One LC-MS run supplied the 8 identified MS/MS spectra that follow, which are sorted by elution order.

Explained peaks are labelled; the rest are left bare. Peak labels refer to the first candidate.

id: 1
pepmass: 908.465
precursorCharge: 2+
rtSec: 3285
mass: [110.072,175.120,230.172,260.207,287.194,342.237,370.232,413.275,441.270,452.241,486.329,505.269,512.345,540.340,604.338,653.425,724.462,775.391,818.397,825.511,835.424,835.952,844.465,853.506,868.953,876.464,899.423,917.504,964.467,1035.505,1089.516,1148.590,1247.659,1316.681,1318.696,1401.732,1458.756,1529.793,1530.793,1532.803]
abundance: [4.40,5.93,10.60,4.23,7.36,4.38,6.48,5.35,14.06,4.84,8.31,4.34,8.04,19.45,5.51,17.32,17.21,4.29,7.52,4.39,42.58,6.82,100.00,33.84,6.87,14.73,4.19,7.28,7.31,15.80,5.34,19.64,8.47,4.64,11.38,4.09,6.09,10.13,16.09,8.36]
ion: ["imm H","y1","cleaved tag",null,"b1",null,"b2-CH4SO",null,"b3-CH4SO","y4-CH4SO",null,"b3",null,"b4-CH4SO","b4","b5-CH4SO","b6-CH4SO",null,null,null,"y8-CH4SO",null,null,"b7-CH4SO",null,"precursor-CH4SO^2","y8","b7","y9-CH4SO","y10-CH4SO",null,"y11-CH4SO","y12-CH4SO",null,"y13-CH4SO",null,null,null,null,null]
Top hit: [+229.1629]-GM[+15.9949]AVLAEPGQTHGM[+15.9949]R (0.85)
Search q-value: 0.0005
Protein match: Cupin 2 conserved barrel domain protein (Dhaf_4381, B8FVI4)
Organism: Desulfitobacterium hafniense
Order taken from the database: M2-A3, L5-E7, P8-M14

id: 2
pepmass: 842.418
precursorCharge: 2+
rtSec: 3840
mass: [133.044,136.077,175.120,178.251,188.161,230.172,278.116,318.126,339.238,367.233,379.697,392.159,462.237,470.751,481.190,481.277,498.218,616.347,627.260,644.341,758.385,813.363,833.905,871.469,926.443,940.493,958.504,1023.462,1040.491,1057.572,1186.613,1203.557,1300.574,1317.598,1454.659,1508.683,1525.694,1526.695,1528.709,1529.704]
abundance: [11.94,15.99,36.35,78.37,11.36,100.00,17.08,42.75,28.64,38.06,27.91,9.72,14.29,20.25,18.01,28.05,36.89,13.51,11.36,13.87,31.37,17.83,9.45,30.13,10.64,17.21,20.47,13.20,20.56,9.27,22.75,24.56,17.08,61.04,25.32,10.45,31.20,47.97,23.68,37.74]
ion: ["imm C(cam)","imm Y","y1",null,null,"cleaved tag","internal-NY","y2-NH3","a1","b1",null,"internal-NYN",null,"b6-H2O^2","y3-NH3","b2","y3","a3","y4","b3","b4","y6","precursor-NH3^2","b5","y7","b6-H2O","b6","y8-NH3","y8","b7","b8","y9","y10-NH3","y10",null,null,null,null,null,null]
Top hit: [+229.1629]-HNYNLSVEYC[+57.0215]R (0.99)
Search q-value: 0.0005
Protein match: Methyltransferase type 12 (Dhaf_4464, B8FVR5)
Organism: Desulfitobacterium hafniense
Order taken from the database: Y9-C10

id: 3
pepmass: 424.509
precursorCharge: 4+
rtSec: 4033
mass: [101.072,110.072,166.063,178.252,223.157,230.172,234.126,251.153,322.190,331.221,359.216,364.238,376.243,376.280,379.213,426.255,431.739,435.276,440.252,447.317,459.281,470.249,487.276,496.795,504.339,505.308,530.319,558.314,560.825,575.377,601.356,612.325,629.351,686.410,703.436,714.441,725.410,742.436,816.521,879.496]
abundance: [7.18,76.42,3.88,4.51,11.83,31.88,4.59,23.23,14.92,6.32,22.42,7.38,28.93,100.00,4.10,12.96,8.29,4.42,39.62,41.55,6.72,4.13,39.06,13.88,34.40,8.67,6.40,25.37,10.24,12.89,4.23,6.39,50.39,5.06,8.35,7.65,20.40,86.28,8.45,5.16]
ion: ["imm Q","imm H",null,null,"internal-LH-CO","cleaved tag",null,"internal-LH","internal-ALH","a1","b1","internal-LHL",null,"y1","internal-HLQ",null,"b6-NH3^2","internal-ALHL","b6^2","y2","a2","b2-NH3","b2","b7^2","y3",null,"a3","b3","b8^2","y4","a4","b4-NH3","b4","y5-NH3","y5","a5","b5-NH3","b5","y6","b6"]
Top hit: [+229.1629]-EQAALHLQAGAK[+229.1629] (0.99)
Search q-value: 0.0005
Protein match: Glyceraldehyde-3-phosphate dehydrogenase (Dhaf_2756, B8FWG9)
Organism: Desulfitobacterium hafniense
Order taken from the database: none

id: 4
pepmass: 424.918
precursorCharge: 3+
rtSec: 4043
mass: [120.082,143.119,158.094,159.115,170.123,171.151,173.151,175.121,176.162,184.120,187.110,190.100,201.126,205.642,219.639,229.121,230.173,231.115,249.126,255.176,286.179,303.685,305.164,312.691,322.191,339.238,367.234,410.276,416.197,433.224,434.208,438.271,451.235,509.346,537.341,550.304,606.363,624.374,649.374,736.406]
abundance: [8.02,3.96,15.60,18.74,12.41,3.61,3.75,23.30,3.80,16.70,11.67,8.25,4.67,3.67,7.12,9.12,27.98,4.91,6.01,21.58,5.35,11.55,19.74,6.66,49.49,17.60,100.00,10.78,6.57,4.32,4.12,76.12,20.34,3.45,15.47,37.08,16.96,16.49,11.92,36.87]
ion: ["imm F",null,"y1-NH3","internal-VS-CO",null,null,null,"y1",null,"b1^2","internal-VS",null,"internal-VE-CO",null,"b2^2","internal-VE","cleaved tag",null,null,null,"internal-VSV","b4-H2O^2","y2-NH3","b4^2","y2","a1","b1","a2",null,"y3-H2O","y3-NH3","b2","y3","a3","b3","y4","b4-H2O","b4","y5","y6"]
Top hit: [+229.1629]-HAVSVVEFR (0.99)
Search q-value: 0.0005
Protein match: Isoleucine--tRNA ligase (ileS, B8FT35)
Organism: Desulfitobacterium hafniense
Order taken from the database: none

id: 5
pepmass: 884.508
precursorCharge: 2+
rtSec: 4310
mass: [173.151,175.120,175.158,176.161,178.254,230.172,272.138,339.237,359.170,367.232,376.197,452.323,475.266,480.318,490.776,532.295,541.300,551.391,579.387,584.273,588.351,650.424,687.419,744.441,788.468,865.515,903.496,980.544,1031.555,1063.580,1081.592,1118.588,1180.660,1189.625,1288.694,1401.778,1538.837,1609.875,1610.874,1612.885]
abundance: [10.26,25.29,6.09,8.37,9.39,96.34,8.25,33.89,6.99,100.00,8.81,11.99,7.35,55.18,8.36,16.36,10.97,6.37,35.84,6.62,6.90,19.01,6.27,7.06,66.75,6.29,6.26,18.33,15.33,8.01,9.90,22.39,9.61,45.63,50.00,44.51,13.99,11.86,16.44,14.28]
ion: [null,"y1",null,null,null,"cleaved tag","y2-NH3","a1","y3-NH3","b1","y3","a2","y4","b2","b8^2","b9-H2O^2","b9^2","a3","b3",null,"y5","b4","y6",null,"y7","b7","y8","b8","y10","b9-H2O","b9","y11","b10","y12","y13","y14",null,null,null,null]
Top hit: [+229.1629]-HLVASGADTVLVSNR (0.99)
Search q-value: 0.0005
Protein match: Glutamyl-tRNA reductase (hemA, B8G2M3)
Organism: Desulfitobacterium hafniense
Order taken from the database: G6-A7, S13-N14

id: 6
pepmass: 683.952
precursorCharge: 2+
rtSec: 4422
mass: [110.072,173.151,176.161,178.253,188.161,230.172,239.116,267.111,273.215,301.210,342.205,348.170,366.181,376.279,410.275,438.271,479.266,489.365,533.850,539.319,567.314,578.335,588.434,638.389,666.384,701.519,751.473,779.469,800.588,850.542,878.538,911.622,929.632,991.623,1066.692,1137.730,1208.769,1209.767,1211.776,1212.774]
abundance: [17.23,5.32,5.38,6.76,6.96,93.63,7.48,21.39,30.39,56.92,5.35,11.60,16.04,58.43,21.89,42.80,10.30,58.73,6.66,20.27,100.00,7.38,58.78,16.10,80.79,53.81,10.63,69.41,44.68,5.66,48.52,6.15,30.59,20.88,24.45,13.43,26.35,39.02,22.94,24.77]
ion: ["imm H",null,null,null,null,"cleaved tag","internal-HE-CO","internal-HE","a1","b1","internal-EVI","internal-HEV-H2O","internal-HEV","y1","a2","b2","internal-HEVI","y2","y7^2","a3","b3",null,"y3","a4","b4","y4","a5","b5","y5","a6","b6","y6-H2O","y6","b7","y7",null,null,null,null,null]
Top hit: [+229.1629]-AHEVIVLK[+229.1629] (0.99)
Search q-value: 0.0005
Protein match: ABC transporter related (Dhaf_3888, B8FSB6)
Organism: Desulfitobacterium hafniense
Order taken from the database: none

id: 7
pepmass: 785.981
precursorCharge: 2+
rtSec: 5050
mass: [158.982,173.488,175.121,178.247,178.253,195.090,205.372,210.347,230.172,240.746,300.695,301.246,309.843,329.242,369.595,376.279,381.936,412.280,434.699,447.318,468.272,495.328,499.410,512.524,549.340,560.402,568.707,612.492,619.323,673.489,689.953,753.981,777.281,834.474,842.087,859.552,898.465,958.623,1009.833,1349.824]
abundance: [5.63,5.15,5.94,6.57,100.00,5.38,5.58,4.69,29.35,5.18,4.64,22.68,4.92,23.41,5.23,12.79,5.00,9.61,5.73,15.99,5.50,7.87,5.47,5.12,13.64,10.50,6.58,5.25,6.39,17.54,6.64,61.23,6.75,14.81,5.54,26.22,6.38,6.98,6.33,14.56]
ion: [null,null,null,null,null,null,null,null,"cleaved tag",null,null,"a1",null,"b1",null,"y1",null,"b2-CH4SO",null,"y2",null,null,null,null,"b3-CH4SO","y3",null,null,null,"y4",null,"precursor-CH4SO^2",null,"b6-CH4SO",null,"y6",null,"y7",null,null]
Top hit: [+229.1629]-VM[+15.9949]HVADLLAK[+229.1629] (0.99)
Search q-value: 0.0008
Protein match: Glycolate oxidase iron-sulfur subunit (Dhaf_0706, B8FVY4)
Organism: Desulfitobacterium hafniense
Order taken from the database: M2-H3, A5-D6

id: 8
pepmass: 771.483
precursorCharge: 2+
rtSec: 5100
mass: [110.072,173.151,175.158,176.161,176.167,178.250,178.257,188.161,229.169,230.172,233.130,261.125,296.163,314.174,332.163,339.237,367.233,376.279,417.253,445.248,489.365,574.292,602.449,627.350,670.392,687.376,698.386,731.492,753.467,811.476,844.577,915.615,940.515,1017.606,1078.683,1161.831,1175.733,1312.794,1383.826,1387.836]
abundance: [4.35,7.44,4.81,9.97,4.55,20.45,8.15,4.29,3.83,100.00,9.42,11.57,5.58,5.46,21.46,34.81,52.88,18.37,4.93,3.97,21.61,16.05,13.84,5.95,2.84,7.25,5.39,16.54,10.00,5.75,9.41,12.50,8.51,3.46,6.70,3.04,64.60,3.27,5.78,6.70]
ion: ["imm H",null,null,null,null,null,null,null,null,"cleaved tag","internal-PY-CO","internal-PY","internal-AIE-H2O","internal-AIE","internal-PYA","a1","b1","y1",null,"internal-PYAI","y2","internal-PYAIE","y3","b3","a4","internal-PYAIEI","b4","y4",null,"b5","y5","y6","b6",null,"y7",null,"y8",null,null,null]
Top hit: [+229.1629]-HPYAIEILK[+229.1629] (0.99)
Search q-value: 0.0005
Protein match: Methyltransferase domain-containing protein (Dhaf_4259, B8FUJ4)
Organism: Desulfitobacterium hafniense
Order taken from the database: none

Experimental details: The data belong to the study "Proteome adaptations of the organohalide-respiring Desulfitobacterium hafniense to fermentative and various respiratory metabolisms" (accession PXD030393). The origin of the sample is Desulfitobacterium hafniense DCB-2. Conditions of this sample: strain: DCB-2; material: cells; extract: OFF-Gel peptide fraction; fraction: 09. The proteins had been digested by trypsin. Data were collected with HCD fragmentation on Orbitrap Fusion Lumos.